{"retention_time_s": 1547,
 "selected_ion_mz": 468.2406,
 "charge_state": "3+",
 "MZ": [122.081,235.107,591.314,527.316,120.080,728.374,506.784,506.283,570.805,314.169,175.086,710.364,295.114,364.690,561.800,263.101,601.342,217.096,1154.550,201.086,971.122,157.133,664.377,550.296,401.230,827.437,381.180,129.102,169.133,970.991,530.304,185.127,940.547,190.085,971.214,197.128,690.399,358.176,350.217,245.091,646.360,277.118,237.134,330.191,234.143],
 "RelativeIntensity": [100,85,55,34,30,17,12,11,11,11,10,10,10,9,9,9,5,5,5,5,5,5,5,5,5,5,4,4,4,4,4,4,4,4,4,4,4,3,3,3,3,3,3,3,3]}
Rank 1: DFEAIVHPIM[Oxidation]SK, confident
Mods: oxidation on M10
Elemental formula: C63H99N15O19S
Theoretical neutral mass: 1401.6962 Da
Matched intensity: 65%
Backbone bonds with an ion: 7 of 11
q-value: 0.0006
Order not shown by the fragments: D1-F2, A4-I5, P8-I9, S11-K12
Peak annotations: 120.080 Imm-F | 129.102 y1-18 | 157.133 AI-28 internal | 185.127 AI internal | 201.086 EA internal | 234.143 y2 | 235.107 a2 | 237.134 VH internal | 245.091 b2-18 | 263.101 b2 | 277.118 FE internal | 314.169 EAI internal | 350.217 IVH internal | 358.176 PIM[Oxidation] internal | 364.690 y6^2 | 381.180 y3 | 506.283 y9^2 | 506.784 y9^2 M+1 | 527.316 y5-64 | 561.800 y10-18^2 | 570.805 y10^2 | 591.314 y5 | 664.377 y6-64 | 710.364 y6-18 | 728.374 y6 | 827.437 y7

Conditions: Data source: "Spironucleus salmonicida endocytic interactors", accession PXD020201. Sampled organism(s): Spironucleus salmonicida. The sample: extract: native anti-HA co-immunoprecipitation eluate. Enzyme used for proteolysis: trypsin. MS used: Orbitrap Fusion Lumos.